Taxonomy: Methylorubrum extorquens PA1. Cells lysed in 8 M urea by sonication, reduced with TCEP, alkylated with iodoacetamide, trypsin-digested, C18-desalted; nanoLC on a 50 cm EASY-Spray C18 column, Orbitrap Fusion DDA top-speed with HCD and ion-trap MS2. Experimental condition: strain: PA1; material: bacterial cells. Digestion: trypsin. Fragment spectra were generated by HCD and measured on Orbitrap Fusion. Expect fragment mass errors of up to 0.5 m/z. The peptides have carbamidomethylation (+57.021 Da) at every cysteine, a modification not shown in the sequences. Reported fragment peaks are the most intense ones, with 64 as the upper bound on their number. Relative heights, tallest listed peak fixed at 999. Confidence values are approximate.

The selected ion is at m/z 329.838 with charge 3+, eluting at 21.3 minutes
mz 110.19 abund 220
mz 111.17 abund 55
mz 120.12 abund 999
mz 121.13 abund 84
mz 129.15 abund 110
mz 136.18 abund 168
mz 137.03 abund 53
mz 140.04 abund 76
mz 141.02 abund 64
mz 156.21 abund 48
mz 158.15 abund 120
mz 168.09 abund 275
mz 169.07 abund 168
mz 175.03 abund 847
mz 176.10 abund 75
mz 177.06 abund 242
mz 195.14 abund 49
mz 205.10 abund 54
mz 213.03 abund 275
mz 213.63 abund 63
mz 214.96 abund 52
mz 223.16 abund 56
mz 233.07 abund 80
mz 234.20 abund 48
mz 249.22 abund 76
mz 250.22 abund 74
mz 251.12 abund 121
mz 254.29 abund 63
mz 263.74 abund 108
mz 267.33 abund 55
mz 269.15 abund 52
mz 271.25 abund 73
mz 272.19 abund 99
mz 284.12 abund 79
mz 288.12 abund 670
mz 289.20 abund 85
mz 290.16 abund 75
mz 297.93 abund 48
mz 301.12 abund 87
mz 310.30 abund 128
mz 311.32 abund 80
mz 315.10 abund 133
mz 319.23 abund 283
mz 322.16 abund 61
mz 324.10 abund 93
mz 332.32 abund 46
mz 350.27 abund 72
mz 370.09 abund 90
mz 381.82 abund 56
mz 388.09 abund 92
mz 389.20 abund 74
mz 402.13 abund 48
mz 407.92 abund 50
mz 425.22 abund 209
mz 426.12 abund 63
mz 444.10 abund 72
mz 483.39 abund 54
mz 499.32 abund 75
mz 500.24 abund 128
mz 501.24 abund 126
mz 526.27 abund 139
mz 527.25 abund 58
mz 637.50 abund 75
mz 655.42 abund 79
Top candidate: QGFETHLR (prob. 0.99)
Mods: none
Molecular formula: C43H66N14O13
Calculated mass: 986.4934 Da
Matched intensity: 50%
Species: Methylorubrum extorquens
Precursor neutral mass: 986.492 Da
Fragment annotation: 175.03 -> y1, 288.12 -> y2, 425.22 -> y3, 526.27 -> y4, 263.74 -> y4^2, 655.42 -> y5, 319.23 -> y5-18^2, 168.09 -> b2-18, 315.10 -> b3-18, 324.10 -> precursor-18^3, 110.19 -> imm H, 120.12 -> imm F, 426.12 -> y3+i, 527.25 -> y4+i